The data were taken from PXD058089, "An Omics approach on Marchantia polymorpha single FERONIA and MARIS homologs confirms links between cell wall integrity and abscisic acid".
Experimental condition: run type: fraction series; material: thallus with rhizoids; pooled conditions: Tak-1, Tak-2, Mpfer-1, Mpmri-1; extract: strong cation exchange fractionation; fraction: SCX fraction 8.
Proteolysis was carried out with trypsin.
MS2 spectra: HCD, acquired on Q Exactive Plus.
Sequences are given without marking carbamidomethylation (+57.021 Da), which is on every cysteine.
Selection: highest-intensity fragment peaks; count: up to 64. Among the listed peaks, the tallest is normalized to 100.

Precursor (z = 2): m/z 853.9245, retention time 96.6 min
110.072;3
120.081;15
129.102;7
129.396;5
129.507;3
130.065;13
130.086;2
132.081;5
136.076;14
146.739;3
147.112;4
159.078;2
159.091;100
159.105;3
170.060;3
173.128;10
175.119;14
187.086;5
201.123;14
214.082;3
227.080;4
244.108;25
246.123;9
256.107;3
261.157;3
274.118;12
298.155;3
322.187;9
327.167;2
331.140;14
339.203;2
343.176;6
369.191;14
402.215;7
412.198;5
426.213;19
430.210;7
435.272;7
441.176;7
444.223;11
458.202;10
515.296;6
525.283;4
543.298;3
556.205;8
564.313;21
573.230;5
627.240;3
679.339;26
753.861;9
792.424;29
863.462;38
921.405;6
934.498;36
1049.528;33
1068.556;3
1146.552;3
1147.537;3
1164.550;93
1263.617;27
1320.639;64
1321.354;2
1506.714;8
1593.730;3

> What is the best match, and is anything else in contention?
LSWGVDDAALDELFR [99%]

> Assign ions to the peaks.
159.091: imm W
1164.550: y10
1320.639: y12
863.462: y7
934.498: y8
1049.528: y9
792.424: y6
1263.617: y11
679.339: y5
244.108: internal WG
564.313: y4
426.213: b4-H2O
120.081: imm F
331.140: internal SWG
175.119: y1
369.191: b3-H2O
201.123: b2
274.118: internal SW
444.223: b4
173.128: a2
458.202: internal WGVD
322.187: y2
753.861: y13^2+
246.123: internal SW-CO
1506.714: y13
430.210: internal SWGV
435.272: y3
343.176: internal WGV
525.283: b5-H2O
256.107: internal SW-H2O
261.157: internal LF

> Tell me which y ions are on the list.
y1, y2, y3, y4, y5, y6, y7, y8, y9, y10, y11, y12 and y13.